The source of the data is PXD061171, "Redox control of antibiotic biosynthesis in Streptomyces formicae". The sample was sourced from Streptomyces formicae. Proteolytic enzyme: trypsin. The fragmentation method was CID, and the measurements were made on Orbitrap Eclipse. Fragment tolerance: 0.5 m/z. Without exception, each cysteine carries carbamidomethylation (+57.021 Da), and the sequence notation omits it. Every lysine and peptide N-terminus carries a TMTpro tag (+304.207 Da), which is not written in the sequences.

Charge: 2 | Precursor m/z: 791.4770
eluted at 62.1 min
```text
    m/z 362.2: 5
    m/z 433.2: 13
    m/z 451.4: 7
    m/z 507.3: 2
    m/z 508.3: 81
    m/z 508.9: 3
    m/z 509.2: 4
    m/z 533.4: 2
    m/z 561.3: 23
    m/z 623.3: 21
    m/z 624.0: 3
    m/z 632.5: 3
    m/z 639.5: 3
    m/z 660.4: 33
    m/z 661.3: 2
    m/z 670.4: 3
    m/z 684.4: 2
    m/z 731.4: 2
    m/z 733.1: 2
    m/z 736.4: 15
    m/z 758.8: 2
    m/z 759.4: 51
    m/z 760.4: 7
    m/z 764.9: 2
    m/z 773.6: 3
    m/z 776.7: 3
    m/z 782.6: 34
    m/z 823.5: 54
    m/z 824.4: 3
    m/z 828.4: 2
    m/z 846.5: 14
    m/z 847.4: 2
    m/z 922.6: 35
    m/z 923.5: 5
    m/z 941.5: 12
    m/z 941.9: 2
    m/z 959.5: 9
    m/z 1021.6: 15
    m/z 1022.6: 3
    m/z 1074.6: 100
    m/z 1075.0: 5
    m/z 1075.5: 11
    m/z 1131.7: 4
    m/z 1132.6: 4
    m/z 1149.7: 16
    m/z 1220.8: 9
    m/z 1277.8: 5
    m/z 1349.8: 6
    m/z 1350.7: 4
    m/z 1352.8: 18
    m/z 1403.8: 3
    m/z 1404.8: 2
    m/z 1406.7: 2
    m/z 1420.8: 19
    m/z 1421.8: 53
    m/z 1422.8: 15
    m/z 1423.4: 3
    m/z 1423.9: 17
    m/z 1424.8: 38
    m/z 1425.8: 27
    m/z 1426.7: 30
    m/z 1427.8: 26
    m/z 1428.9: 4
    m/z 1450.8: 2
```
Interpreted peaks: 362.2 (b1) | 433.2 (b2) | 451.4 (y1) | 508.3 (y2) | 533.4 (a3) | 561.3 (b3) | 623.3 (y3) | 632.5 (a4) | 660.4 (b4) | 661.3 (b4 iso1) | 731.4 (a5) | 736.4 (y4) | 759.4 (b5) | 760.4 (b5 iso1) | 782.6 (precursor-H2O^2) | 823.5 (y5) | 824.4 (y5 iso1) | 828.4 (b6-H2O) | 846.5 (b6) | 847.4 (b6 iso1) | 922.6 (y6) | 923.5 (y6 iso1) | 941.5 (b7-H2O) | 959.5 (b7) | 1021.6 (y7) | 1022.6 (y7 iso1) | 1074.6 (b8) | 1149.7 (y8) | 1220.8 (y9)
Peptide call: GAQVVSLDGK
Probability: 0.99
PTMs: only the fixed ones
Calculated mass: 1580.9383 Da
Cleavages seen: 9 of 9
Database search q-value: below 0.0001
Protein match: Pyrrolo-quinoline quinone repeat domain-containing protein (KY5_3345c, A0A291QA52)
Position in protein: 561-570
Stretches of unproven order: none